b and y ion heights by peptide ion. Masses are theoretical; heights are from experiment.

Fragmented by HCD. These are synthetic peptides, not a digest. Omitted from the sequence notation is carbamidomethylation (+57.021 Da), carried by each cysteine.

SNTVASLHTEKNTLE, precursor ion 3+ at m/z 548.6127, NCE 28
148.060 21 y1
202.082 40 b2
261.145 7 y2
303.130 16 b3
362.192 1 y3
456.233 1 b9²⁺
486.243 13 y8²⁺
542.785 4 y9²⁺
586.301 16 y10²⁺
604.330 4 y5
621.820 100 y11²⁺
671.354 56 y12²⁺
692.347 5 b13²⁺
721.878 53 y13²⁺
733.373 3 y6
748.889 2 b14²⁺
778.899 2 y14²⁺
834.420 8 y7
971.479 5 y8

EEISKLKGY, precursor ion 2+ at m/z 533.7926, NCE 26
182.081 17 y1
239.103 48 y2
259.092 79 b2
348.208 9 y6²⁺
367.198 22 y3
372.177 11 b3
404.750 53 y7²⁺
414.745 1 b7²⁺
443.256 15 b8²⁺
459.209 4 b4
469.271 25 y8²⁺
480.282 25 y4
587.304 5 b5
608.377 22 y5
695.409 100 y6
700.388 14 b6
808.493 76 y7
828.483 18 b7
885.504 8 b8
937.535 3 y8

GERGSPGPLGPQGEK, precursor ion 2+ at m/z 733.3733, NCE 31
147.113 42 y1
187.071 6 b2
276.155 13 y2
333.177 73 y3
343.172 23 b3
369.680 4 b8²⁺
400.194 9 b4
426.222 4 b9²⁺
454.733 12 b10²⁺
461.235 8 y4
487.226 78 b5
490.264 3 y10²⁺
503.259 5 b11²⁺
558.288 69 y5
567.289 8 b12²⁺
595.799 16 b13²⁺
615.310 95 y6
640.341 27 y13²⁺
641.300 44 b7
660.321 13 b14²⁺
704.863 4 y14²⁺
728.394 9 y7
738.353 8 b8
825.446 26 y8
851.437 95 b9
882.468 9 y9
908.458 100 b10
979.521 63 y10
1005.511 6 b11
1066.553 6 y11
1123.574 16 y12
1133.570 40 b12
1190.591 18 b13
1319.634 34 b14

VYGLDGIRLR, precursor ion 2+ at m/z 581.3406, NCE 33
175.119 44 y1
263.139 14 b2
288.203 7 y2
307.708 100 y5²⁺
320.160 20 b3
450.275 18 y8²⁺
531.806 35 y9²⁺
614.410 17 y5
899.542 17 y8

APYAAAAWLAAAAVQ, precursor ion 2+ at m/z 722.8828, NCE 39
147.076 100 y1
169.097 8 b2
246.145 23 y2
332.160 16 b3
403.198 17 b4
474.235 17 b5
545.272 19 b6
616.309 20 b7
802.388 45 b8
915.472 16 b9
986.509 15 b10

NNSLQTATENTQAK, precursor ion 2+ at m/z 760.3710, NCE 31
147.113 11 y1
218.150 10 y2
229.093 81 b2
316.125 36 b3
346.208 8 y3
429.209 9 b4
447.256 12 y4
557.268 5 b5
561.299 21 y5
658.315 2 b6
690.342 22 y6
791.389 55 y7
862.427 56 y8
963.474 100 y9
1091.533 57 y10
1204.617 27 y11
1291.649 25 y12

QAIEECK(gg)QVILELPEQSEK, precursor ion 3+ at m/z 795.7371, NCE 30
147.113 5 y1
200.103 14 b2
313.187 13 b3
359.174 6 y6²⁺
363.187 5 y3
415.716 2 y7²⁺
487.224 6 b7²⁺
491.246 9 y4
551.253 3 b8²⁺
600.788 5 b9²⁺
620.289 4 y5
713.872 3 b11²⁺
717.341 100 y6
731.303 4 b6
778.393 2 b12²⁺
830.425 33 y7
959.468 38 y8
973.441 5 b7
1072.552 47 y9
1185.636 27 y10
1200.568 4 b9
1284.705 7 y11

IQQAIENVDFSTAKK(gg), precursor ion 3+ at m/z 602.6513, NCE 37
242.150 66 b2
261.156 57 y1
370.208 52 b3
389.251 100 y2
441.246 88 b4
460.288 62 y3
554.330 25 b5
561.336 52 y4
648.367 91 y5
683.372 17 b6
795.436 62 y6
797.415 14 b7
910.463 66 y7
1009.531 11 y8
1123.574 7 y9
1252.617 6 y10

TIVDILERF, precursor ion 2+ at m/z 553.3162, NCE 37
166.086 2 y1
215.139 43 b2
314.207 2 b3
322.187 10 y2
429.234 3 b4
451.230 8 y3
564.314 22 y4
677.398 49 y5
792.425 53 y6
891.493 100 y7
1004.578 2 y8

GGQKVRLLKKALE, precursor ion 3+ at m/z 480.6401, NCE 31
115.050 22 b2
148.060 72 y1
243.109 12 b3
261.145 31 y2
313.690 19 b6²⁺
332.182 3 y3
370.232 7 b7²⁺
426.774 9 b8²⁺
460.277 6 y4
470.272 7 b5
485.824 22 y8²⁺
490.822 16 b9²⁺
535.358 60 y9²⁺
554.869 21 b10²⁺
588.372 16 y5
590.388 65 b11²⁺
599.406 100 y10²⁺
646.930 62 b12²⁺
663.435 21 y11²⁺
701.456 4 y6
814.540 3 y7
852.541 7 b8
980.636 6 b9

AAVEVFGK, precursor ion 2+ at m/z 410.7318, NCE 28
143.081 45 b2
147.113 5 y1
204.134 23 y2
242.150 9 b3
339.695 22 y6²⁺
351.203 39 y3
371.193 3 b4
450.271 47 y4
579.314 81 y5
678.382 100 y6
749.419 24 y7

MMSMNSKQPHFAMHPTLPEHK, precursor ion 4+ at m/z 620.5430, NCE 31
147.113 52 y1
263.088 59 b2
284.172 70 y2
350.120 27 b3
411.229 66 y7²⁺
413.214 5 y3
479.759 11 y8²⁺
510.267 84 y4
514.594 9 y13³⁺
545.279 16 y9²⁺
557.280 5 y14³⁺
580.798 7 y10²⁺
599.979 9 y15³⁺
623.351 34 y5
628.989 7 y16³⁺
654.332 23 y11²⁺
660.288 7 b11²⁺
667.004 27 y17³⁺
695.807 14 b12²⁺
710.684 25 y18³⁺
722.861 27 y12²⁺
724.399 30 y6
739.695 100 y19³⁺
771.388 86 y13²⁺
783.375 41 y20³⁺
821.452 100 y7
829.857 20 b14²⁺
835.417 11 y14²⁺
899.464 11 y15²⁺
938.389 7 b8
942.981 11 y16²⁺
958.510 18 y8
1000.002 11 y17²⁺
1033.975 5 b18²⁺
1065.522 5 y18²⁺
1089.551 7 y9
1160.588 9 y10
1307.656 9 y11
1390.606 5 b12
1541.768 7 y13

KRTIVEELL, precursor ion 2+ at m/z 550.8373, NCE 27
132.102 21 y1
245.186 32 y2
285.203 2 b2
299.705 1 b5²⁺
364.227 6 b6²⁺
374.229 2 y3
428.748 60 b7²⁺
485.290 100 b8²⁺
499.335 6 b4
503.271 2 y4
598.404 21 b5
727.446 25 b6
856.489 95 b7
969.573 34 b8
972.572 2 y8

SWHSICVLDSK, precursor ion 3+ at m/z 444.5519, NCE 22
147.113 4 y1
231.632 13 y4²⁺
234.145 70 y2
274.119 4 b2
281.166 7 y5²⁺
306.150 8 b5²⁺
349.172 35 y3
361.181 25 y6²⁺
386.166 44 b6²⁺
411.178 5 b3
435.700 21 b7²⁺
462.256 100 y4
492.242 6 b8²⁺
498.210 10 b4
529.769 18 y9²⁺
549.755 18 b9²⁺
561.324 70 y5
593.271 21 b10²⁺
611.294 13 b5
622.808 14 y10²⁺
721.355 36 y6
771.324 37 b6
870.393 20 b7
921.471 2 y8